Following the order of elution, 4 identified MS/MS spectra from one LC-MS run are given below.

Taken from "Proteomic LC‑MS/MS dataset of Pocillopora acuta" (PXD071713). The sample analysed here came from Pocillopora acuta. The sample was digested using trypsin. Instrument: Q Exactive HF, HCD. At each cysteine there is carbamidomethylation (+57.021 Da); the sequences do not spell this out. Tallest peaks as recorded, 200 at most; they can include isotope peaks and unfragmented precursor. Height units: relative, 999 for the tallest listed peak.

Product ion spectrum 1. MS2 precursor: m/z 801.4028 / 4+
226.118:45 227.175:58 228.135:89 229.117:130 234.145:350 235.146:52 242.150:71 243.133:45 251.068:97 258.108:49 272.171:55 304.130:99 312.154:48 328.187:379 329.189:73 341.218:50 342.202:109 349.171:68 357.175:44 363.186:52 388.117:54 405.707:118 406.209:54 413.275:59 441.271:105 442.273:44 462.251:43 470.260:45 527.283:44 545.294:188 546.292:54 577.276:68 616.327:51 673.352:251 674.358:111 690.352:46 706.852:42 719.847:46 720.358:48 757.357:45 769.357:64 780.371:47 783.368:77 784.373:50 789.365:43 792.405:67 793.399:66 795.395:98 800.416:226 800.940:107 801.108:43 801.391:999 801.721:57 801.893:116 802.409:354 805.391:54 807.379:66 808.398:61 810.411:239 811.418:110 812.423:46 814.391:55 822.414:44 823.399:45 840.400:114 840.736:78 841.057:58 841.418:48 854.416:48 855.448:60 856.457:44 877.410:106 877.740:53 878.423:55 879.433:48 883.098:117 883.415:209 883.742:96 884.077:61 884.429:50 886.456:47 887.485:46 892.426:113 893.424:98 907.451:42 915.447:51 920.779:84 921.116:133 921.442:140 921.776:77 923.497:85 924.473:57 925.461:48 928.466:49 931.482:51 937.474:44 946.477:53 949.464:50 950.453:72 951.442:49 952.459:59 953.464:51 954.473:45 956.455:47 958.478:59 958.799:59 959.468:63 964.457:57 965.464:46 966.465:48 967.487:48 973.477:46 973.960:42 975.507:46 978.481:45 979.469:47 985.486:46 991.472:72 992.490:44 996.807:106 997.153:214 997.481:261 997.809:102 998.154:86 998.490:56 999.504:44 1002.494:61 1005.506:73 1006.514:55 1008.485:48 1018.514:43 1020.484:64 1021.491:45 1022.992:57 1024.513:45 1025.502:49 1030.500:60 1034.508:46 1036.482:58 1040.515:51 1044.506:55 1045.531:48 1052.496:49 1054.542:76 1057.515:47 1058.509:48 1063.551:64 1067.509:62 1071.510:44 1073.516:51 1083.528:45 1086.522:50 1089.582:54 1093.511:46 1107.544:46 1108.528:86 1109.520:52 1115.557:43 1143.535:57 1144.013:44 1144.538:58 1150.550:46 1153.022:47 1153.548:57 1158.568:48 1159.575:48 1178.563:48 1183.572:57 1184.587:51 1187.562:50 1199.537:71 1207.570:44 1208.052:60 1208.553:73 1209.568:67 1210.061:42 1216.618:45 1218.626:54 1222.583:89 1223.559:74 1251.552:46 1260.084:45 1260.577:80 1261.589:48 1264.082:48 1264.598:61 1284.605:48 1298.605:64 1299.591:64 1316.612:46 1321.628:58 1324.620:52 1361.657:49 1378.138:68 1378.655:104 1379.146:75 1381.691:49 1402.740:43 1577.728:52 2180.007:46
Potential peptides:
1. LVDLLQTLGDRFSDAEIDEM[+15.9949]LHGAPVDSK as its M+2 isotope (confidence 85%)
Annotation: 226.118 [int(GAP)], 234.145 [y2], 235.146 [y2 isotope], 312.154 [int(PVD)], 328.187 [b3], 329.189 [b3 isotope], 342.202 [int(DLL)], 349.171 [y3], 405.707 [y8 2+], 406.209 [y8 2+ isotope], 413.275 [a4], 441.271 [b4], 442.273 [b4 isotope], 462.251 [y9 2+], 470.260 [int(DLLQ)], 527.283 [y5-H2O], 545.294 [y5], 546.292 [y5 isotope], 616.327 [y6], 673.352 [y7], 674.358 [y7 isotope], 792.405 [y8-H2O], 805.391 [y15-H2O 2+], 810.411 [y8], 811.418 [y8 isotope], 812.423 [y8 2nd isotope], 814.391 [y15 2+], 840.400 [y23 3+], 840.736 [y23 3+ isotope], 920.779 [y25 3+], 921.116 [y25 3+ isotope], 921.442 [y25 3+ 2nd isotope], 921.776 [y25 3+ 3rd isotope], 923.497 [y9], 958.478 [y26 3+], 996.807 [y27 3+], 1057.515 [b19-NH3 2+], 1144.013 [y21-H2O 2+], 1153.022 [y21 2+], 1260.084 [y23 2+], 1260.577 [y23 2+ isotope], 1284.605 [b23-NH3 2+]

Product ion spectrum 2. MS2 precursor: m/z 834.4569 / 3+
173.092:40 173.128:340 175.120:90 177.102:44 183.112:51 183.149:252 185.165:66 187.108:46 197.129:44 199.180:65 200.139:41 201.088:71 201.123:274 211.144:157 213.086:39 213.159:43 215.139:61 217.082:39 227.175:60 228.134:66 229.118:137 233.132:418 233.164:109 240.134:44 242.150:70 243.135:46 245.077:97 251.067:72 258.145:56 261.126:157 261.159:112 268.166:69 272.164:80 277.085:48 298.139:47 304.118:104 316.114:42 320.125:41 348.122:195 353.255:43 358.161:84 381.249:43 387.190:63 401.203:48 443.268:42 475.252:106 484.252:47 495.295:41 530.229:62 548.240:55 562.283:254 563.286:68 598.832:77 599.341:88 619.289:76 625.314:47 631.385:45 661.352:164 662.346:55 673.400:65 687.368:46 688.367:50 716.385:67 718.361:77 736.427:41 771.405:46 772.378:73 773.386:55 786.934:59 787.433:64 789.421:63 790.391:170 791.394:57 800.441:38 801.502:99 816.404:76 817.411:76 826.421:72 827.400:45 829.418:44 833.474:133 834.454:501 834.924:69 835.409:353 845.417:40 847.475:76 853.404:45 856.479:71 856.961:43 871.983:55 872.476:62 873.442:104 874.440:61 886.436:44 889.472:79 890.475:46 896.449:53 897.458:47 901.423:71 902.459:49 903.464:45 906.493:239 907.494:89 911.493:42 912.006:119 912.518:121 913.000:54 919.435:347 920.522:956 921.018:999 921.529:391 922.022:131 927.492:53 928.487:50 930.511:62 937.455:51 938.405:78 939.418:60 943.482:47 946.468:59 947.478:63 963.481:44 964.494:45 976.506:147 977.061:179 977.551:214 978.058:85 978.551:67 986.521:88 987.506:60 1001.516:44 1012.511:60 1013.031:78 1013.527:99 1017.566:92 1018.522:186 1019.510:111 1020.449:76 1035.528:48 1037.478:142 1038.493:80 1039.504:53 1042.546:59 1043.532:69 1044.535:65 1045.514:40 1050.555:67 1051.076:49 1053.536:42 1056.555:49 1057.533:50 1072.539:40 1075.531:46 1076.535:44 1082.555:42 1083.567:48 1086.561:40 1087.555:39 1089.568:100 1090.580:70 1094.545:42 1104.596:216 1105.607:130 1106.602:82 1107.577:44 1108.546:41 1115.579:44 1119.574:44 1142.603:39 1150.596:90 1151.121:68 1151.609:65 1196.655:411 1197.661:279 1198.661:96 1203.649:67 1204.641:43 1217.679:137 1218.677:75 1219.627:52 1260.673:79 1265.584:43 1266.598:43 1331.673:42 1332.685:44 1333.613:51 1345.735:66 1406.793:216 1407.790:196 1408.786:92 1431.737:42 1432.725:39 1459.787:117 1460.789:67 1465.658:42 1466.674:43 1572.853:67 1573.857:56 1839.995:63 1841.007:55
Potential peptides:
1. SIAEM[+15.9949]LPGILNQLSSEGLTNLRK as its M+1 isotope (confidence 99%)
Annotation: 173.128 [a2], 183.112 [b2-H2O], 200.139 [y3-NH3 2+], 201.123 [b2], 268.166 [int(LPG)], 272.164 [b3], 348.122 [int(AEM[+15.9949])], 381.249 [int(LPGI)], 401.203 [b4], 530.229 [b5-H2O], 548.240 [b5], 631.385 [y5], 786.934 [y14 2+], 787.433 [y14 2+ isotope], 801.502 [y7], 871.983 [y16 2+], 911.493 [y17-H2O 2+], 912.006 [y17-NH3 2+], 920.522 [y17 2+], 921.018 [y17 2+ isotope], 977.061 [y18 2+], 1017.566 [y9], 1050.555 [y19 2+], 1104.596 [y10], 1105.607 [y10 isotope], 1106.602 [y10 2nd isotope], 1150.596 [y21 2+], 1217.679 [y11], 1218.677 [y11 isotope], 1345.735 [y12], 1459.787 [y13], 1460.789 [y13 isotope], 1572.853 [y14], 1573.857 [y14 isotope], 1839.995 [y17], 1841.007 [y17 isotope]

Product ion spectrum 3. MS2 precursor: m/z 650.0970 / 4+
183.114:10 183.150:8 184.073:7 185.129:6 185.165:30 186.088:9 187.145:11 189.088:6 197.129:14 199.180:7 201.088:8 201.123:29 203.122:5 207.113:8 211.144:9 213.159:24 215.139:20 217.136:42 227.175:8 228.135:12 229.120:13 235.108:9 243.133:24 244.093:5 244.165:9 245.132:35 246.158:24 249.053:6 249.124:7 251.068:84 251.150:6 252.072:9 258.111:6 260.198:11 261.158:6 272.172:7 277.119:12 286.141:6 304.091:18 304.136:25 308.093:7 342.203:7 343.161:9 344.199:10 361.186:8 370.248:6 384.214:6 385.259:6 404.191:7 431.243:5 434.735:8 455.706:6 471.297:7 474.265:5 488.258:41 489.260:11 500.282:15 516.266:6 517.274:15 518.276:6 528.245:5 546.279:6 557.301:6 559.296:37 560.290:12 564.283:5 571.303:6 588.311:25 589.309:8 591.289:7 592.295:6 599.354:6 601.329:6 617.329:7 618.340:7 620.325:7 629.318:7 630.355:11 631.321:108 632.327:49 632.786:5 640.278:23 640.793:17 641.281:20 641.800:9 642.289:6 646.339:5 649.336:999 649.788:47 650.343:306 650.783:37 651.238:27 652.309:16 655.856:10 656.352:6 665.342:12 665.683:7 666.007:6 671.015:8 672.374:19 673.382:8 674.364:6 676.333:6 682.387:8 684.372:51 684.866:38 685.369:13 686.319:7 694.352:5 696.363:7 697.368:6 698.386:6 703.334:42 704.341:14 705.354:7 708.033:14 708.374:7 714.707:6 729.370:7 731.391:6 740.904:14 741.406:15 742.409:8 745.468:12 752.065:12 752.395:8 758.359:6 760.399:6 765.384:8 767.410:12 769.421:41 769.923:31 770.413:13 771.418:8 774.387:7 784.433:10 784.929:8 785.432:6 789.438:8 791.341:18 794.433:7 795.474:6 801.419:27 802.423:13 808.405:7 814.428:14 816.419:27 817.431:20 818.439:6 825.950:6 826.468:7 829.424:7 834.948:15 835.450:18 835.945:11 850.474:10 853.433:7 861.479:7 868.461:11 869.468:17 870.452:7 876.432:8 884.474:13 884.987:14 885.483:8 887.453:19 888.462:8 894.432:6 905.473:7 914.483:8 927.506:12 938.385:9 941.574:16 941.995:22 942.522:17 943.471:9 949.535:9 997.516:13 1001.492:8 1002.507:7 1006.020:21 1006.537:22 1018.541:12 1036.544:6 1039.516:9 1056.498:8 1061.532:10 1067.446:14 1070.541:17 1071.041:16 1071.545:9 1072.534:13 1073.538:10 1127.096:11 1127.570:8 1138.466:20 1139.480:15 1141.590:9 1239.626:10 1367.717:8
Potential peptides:
1. IMVLEQDVTSLKEEITHLLNDR as its M+1 isotope (confidence 99%)
Annotation: 217.136 [a2], 245.132 [b2], 342.203 [int(VLE)], 343.161 [int(QDV)], 344.199 [b3], 384.214 [y6 2+], 404.191 [y3], 434.735 [y7 2+], 517.274 [y4], 518.276 [y4 isotope], 620.325 [y10 2+], 630.355 [y5], 671.015 [y17 3+], 684.372 [y11 2+], 696.363 [b6-H2O], 697.368 [b6-H2O isotope], 740.904 [y12 2+], 741.406 [y12 2+ isotope], 767.410 [y6], 784.433 [y13 2+], 784.929 [y13 2+ isotope], 785.432 [y13 2+ 2nd isotope], 801.419 [a7], 802.423 [a7 isotope], 808.405 [b14 2+], 825.950 [y14-H2O 2+], 829.424 [b7], 834.948 [y14 2+], 835.450 [y14 2+ isotope], 835.945 [y14 2+ 2nd isotope], 868.461 [y7], 869.468 [y7 isotope], 884.474 [y15 2+], 941.995 [y16 2+], 997.516 [y17-NH3 2+], 1006.020 [y17 2+], 1061.532 [y18-H2O 2+], 1070.541 [y18 2+], 1071.041 [y18 2+ isotope], 1071.545 [y18 2+ 2nd isotope], 1127.096 [y19 2+], 1239.626 [y10], 1367.717 [y11]

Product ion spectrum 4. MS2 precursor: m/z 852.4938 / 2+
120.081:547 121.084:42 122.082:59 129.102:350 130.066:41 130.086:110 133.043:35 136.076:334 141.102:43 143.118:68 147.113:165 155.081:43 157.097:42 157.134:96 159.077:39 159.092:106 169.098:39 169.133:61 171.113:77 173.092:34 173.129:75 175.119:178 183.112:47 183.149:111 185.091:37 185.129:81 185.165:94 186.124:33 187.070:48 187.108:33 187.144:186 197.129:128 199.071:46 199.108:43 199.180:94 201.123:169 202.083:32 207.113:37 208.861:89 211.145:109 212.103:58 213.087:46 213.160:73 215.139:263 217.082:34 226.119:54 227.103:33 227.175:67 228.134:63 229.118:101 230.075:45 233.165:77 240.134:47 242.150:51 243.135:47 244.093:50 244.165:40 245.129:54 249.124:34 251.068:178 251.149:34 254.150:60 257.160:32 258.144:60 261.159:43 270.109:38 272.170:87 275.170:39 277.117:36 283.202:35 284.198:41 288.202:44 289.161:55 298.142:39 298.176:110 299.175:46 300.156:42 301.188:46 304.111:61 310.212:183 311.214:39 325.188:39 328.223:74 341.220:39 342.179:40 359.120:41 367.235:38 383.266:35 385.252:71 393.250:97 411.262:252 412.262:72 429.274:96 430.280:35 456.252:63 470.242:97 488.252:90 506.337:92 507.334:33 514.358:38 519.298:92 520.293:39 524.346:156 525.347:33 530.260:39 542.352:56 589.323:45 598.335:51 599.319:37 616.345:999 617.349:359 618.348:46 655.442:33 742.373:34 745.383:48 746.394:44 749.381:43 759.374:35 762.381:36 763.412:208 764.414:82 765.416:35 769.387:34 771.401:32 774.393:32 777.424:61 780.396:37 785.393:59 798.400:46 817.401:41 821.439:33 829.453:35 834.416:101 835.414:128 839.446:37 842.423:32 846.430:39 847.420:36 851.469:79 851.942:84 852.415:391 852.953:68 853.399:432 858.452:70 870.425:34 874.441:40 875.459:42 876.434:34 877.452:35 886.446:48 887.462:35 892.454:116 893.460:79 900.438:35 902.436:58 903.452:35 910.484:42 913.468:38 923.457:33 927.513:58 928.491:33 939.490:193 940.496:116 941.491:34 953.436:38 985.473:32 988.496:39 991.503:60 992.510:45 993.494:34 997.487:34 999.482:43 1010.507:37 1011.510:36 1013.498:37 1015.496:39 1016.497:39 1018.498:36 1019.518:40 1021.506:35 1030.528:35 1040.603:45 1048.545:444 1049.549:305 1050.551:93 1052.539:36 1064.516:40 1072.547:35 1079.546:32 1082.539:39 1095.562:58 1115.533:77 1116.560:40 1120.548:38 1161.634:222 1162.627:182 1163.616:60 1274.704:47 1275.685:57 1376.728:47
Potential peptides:
1. LTLTLLGVEFPPFQK as its M+1 isotope (confidence 99%)
Annotation: 120.081 [F immonium], 121.084 [F immonium isotope], 129.102 [y1-H2O], 130.086 [y1-NH3], 143.118 [int(LG-CO)], 147.113 [y1], 157.097 [int(GV)], 171.113 [int(LG)], 187.144 [a2], 197.129 [b2-H2O], 199.180 [int(LL-CO)], 201.123 [int(VE-CO)], 215.139 [b2], 227.175 [int(LL)], 229.118 [int(VE)], 245.129 [int(FP)], 249.124 [int(EF-CO)], 257.160 [y2-H2O], 258.144 [y2-NH3], 275.170 [y2], 277.117 [int(EF)], 284.198 [int(LLG)], 310.212 [b3-H2O], 311.214 [b3-H2O isotope], 328.223 [b3], 342.179 [int(FPP)], 383.266 [int(LLGV)], 411.262 [b4-H2O], 412.262 [b4-H2O isotope], 429.274 [b4], 430.280 [b4 isotope], 470.242 [int(PPFQ)], 514.358 [a5], 519.298 [y4], 524.346 [b5-H2O], 525.347 [b5-H2O isotope], 542.352 [b5], 599.319 [y5-NH3], 616.345 [y5], 617.349 [y5 isotope], 618.348 [y5 2nd isotope], 655.442 [b6], 763.412 [y6], 764.414 [y6 isotope], 765.416 [y6 2nd isotope], 874.441 [y7-H2O], 892.454 [y7], 893.460 [y7 isotope], 1030.528 [y9-H2O], 1048.545 [y9], 1049.549 [y9 isotope], 1050.551 [y9 2nd isotope], 1161.634 [y10], 1162.627 [y10 isotope], 1274.704 [y11]